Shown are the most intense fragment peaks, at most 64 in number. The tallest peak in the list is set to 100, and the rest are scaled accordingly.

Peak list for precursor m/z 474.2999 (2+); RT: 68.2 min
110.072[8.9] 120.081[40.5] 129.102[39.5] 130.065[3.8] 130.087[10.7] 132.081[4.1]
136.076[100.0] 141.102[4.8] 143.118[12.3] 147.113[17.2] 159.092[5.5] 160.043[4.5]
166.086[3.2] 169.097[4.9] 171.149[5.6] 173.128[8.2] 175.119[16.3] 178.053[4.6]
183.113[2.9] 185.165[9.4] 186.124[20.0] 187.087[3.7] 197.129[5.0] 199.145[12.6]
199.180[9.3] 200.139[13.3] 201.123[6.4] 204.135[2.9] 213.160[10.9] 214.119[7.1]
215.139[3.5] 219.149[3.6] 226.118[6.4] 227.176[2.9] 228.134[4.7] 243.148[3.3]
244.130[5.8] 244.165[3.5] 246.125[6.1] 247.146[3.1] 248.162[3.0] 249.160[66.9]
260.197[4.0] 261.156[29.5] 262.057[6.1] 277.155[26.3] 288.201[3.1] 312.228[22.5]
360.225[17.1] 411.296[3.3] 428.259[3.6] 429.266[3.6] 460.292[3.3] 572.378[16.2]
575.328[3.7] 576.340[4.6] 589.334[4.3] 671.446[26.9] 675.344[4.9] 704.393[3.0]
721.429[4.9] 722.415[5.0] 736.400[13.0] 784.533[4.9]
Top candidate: YLVVLVNK
Estimated confidence: 98%
Other possibilities: none
PTMs: none | Formula: C46H78N10O11 | Calculated monoisotopic mass: 946.5852 Da | Precursor error: +0.1 ppm | Explained intensity: 63% | Protein match: Tr-type G domain-containing protein (GEV33_010866, A0A8J6L5T1) | Protein's organism: Tenebrio molitor | Stretches of unproven order: V4-L5
Assigned peaks:
110.072[8.9](?) 120.081[40.5](?) 129.102[39.5](y_1-H2O) 130.065[3.8](?) 130.087[10.7](y_1-NH3) 132.081[4.1](?)
136.076[100.0](imm Y) 141.102[4.8](?) 143.118[12.3](?) 147.113[17.2](y_1) 159.092[5.5](?) 160.043[4.5](?)
166.086[3.2](?) 169.097[4.9](?) 171.149[5.6](internal-VV-CO) 173.128[8.2](?) 175.119[16.3](?) 178.053[4.6](?)
183.113[2.9](?) 185.165[9.4](internal-LV-CO) 186.124[20.0](internal-VN-CO) 187.087[3.7](?) 197.129[5.0](?) 199.145[12.6](internal-VV)
199.180[9.3](?) 200.139[13.3](?) 201.123[6.4](?) 204.135[2.9](?) 213.160[10.9](internal-LV) 214.119[7.1](internal-VN)
215.139[3.5](?) 219.149[3.6](?) 226.118[6.4](?) 227.176[2.9](?) 228.134[4.7](?) 243.148[3.3](y_2-H2O)
244.130[5.8](y_2-NH3) 244.165[3.5](?) 246.125[6.1](?) 247.146[3.1](?) 248.162[3.0](?) 249.160[66.9](a_2)
260.197[4.0](?) 261.156[29.5](y_2) 262.057[6.1](?) 277.155[26.3](b_2) 288.201[3.1](?) 312.228[22.5](internal-LVV)
360.225[17.1](y_3) 411.296[3.3](internal-VVLV) 428.259[3.6](?) 429.266[3.6](?) 460.292[3.3](?) 572.378[16.2](y_5)
575.328[3.7](?) 576.340[4.6](?) 589.334[4.3](?) 671.446[26.9](y_6) 675.344[4.9](?) 704.393[3.0](?)
721.429[4.9](?) 722.415[5.0](?) 736.400[13.0](?) 784.533[4.9](y_7)

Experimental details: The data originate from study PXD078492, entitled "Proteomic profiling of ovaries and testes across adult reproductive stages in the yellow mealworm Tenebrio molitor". Species of origin: Tenebrio molitor. Enzyme used for proteolysis: trypsin. MS instrument: Q Exactive HF | fragmentation: HCD.